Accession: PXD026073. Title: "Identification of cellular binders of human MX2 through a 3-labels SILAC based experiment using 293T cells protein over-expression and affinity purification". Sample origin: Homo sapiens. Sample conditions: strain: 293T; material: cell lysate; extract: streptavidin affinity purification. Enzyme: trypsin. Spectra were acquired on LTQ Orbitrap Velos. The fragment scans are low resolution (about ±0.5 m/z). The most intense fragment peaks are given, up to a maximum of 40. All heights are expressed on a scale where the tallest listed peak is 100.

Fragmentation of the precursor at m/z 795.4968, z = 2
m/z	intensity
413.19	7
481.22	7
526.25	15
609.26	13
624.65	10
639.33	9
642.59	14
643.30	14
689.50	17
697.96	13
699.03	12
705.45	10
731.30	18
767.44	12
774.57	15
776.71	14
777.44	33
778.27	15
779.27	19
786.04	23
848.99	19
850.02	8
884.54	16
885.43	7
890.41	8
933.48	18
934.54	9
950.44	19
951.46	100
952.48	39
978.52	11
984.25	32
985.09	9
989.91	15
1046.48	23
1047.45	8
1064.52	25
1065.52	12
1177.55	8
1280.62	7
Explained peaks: y5 = 609.26, y8 +PLK(+4.03) = 951.46, y9 +L = 1064.52, y10 +L = 1177.55, y12(2+) +EA = 689.50, b4 = 413.19, b5 +L = 526.25, b6 +L = 639.33, b12 = 1280.62, b13(2+) +E = 705.45, y8-H2O = 933.48, y8-H2O isotope = 934.54, y8 isotope = 952.48, y9 isotope = 1065.52
Proposed peptides:
1) VLEALLPLK(+4.03)GLEER(+6.02) [very strong, 99%]
Modified residues: a SILAC label on K9 and a heavy SILAC label on R14
Chemical formula: C66[13C]6H122[2H]4N18O21
Precursor error: -0.4 ppm
Share of listed intensity explained: 42%
Cleavages seen: 7 of 13
Source protein: Fatty acid synthase (FASN, P49327)
Neutral mass: 1588.979 Da